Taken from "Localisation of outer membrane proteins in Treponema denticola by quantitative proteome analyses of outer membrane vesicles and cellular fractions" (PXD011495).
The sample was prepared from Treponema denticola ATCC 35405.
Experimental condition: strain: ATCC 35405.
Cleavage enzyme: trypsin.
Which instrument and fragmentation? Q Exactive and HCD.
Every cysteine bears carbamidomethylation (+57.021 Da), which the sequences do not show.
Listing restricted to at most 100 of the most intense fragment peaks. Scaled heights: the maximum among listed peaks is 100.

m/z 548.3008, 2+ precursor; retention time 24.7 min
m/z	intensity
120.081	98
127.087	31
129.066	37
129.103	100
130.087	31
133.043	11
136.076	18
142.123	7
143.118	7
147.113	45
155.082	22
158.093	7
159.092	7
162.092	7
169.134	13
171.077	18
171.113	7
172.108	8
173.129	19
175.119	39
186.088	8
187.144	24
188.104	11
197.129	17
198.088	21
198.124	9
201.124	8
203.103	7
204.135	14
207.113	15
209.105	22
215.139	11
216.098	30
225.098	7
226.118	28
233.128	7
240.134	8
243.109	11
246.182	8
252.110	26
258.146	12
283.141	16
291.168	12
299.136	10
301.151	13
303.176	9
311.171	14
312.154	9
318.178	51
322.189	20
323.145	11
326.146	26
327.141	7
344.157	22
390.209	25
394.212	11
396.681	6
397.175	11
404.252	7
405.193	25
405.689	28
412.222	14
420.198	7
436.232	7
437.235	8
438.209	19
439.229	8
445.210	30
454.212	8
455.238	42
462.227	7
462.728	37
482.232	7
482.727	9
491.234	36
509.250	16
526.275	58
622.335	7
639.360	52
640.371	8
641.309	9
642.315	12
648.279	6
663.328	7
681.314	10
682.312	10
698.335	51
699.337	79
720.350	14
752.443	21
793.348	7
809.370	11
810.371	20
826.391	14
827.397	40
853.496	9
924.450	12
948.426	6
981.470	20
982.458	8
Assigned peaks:
| m/z | ion |
|---|---|
| 147.113 | y(1) +K |
| 204.135 | y(2) +G |
| 318.178 | y(3) +N |
| 455.238 | y(4) +H |
| 526.275 | y(5) +A |
| 639.360 | y(6) +I |
| 752.443 | y(7) +L |
| 853.496 | y(8) +T |
| 129.066 | b(2) +GA |
| 243.109 | b(3) +N |
| 344.157 | b(4) +T |
| 129.103 | y(1)-H2O |
| 130.087 | y(1)-NH3 |
| 301.151 | y(3)-NH3 |
| 438.209 | y(4)-NH3 |
| 509.250 | y(5)-NH3 |
| 622.335 | y(6)-NH3 |
| 225.098 | b(3)-H2O |
| 326.146 | b(4)-H2O |
| 439.229 | b(5)-H2O |
| 322.189 | int(IAH) |
| 323.145 | int(AHN) |
| 436.232 | int(IAHN) |
Leading candidate: GANTLIAHNGK 99%
Modified residues: none
Chemical formula: C46H78N16O15
Theoretical neutral mass: 1094.5833 Da
Explained intensity: 33%
Measured neutral mass: 1094.587 Da
Order not shown by the fragments: G1-A2